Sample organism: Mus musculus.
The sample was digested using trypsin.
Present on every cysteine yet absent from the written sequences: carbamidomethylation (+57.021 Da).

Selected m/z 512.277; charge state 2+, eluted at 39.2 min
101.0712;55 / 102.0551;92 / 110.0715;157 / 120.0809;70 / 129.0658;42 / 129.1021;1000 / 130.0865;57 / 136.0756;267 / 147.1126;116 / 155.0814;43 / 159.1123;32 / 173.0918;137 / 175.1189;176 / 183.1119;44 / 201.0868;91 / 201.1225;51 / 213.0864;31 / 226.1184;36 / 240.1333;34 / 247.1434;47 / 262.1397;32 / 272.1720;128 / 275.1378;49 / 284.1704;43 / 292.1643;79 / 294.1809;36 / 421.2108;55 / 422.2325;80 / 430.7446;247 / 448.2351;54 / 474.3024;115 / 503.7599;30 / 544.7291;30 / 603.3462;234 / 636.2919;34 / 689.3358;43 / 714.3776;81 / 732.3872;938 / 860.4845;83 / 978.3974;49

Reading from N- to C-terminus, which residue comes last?
That is arginine (R).

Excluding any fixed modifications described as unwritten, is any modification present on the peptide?
No, nothing to report.

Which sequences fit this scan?
* YKEESLVR (confident)

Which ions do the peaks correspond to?
* 732.3872 = y6
* 136.0756 = imm(Y)
* 430.7446 = y7^2+
* 603.3462 = y5
* 175.1189 = y1
* 474.3024 = y4
* 102.0551 = imm(E)
* 860.4845 = y7
* 714.3776 = y6-H2O
* 422.2325 = y7-NH3^2+
* 292.1643 = b2
* 421.2108 = b3
* 201.1225 = int SL
* 275.1378 = b2-NH3
* 183.1119 = int SL-H2O
* 503.7599 = precursor-NH3^2+

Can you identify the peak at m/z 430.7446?
The peak at m/z 430.7446 is the ion y7^2+, which here means the last 7 residues (KEESLVR), charge 2+.

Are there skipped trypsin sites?
missed=1; after K2.